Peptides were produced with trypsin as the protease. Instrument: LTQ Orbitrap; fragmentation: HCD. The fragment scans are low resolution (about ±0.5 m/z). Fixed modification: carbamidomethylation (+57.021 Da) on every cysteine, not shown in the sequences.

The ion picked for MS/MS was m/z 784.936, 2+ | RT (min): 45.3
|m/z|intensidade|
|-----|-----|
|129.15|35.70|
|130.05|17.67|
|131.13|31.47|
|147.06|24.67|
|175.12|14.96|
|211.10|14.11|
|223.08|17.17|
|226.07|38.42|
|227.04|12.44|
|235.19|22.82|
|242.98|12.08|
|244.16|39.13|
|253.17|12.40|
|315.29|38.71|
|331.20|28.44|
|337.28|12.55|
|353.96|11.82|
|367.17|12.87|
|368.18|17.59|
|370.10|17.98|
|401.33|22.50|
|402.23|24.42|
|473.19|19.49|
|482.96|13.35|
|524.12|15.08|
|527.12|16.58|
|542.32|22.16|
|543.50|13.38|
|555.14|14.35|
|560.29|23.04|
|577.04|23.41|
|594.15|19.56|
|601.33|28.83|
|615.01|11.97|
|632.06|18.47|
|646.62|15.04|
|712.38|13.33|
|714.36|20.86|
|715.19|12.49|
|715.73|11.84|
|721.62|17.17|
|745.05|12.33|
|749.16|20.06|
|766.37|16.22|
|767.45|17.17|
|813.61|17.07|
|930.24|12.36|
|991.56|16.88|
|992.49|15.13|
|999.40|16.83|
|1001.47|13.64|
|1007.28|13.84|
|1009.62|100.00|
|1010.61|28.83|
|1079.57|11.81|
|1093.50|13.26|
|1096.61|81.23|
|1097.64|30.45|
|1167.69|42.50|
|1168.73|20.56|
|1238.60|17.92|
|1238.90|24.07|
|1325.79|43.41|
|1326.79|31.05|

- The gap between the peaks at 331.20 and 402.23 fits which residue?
  Spacing 71.03 -> alanine (A), residue mass 71.04.

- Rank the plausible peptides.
  DKSAASPVVISIPER (prob. 0.99)

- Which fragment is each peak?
  y(9) = 1009.62 | y(10) = 1096.61 | y(13) = 1325.79 | y(11) = 1167.69 | b(2) = 244.16 | b(2)-H2O = 226.07 | y(13) M+1 = 1326.79 | y(10) M+1 = 1097.64 | y(5) = 601.33 | y(9) M+1 = 1010.61 | b(3) = 331.20 | b(4) = 402.23 | b(6) = 560.29 | y(3) = 401.33 | b(6)-H2O = 542.32 | y(6) = 714.36 | b(5) = 473.19 | y(12) = 1238.60 | y(7) = 813.61 | y(1) = 175.12 | y(6) M+1 = 715.19

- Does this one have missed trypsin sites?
  The enzyme failed to cut after K2, giving a count of 1.

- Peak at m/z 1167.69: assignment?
  m/z 1167.69 = y(11); the last 11 residues (ASPVVISIPER), charge 1+.